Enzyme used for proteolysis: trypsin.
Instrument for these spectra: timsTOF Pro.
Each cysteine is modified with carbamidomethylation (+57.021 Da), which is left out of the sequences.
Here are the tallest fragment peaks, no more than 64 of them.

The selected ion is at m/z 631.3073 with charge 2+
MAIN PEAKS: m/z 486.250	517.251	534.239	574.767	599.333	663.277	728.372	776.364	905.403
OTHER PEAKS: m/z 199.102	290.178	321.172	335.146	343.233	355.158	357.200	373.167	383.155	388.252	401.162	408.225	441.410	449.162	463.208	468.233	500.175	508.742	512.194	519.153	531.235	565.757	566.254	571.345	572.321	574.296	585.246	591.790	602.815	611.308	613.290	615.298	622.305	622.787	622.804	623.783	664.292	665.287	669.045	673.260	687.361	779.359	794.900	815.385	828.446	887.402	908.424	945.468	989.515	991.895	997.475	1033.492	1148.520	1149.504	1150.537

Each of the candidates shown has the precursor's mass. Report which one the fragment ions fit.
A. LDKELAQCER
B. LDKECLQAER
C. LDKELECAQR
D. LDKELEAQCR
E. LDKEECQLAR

D, namely LDKELEAQCR. Matched b and y ions by option: 9 for A, 7 for B, 11 for C, 13 for D and 9 for E.

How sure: very high, 99%
What each peak is:
ion	m/z
y2	335.146
internal DKE-H2O	355.158
internal DKE	373.167
y3	463.208
b4-H2O	468.233
b4	486.250
y8-NH3^2+	508.742
y8^2+	517.251
y4	534.239
y9-H2O^2+	565.757
y9-NH3^2+	566.254
y9^2+	574.767
b5	599.333
prec-H2O^2+	622.305
prec-NH3^2+	622.787
prec-H2O^2+ isotope	622.804
y5	663.277
b6	728.372
y6	776.364
y7-H2O	887.402
y7	905.403
y8	1033.492
y9	1148.520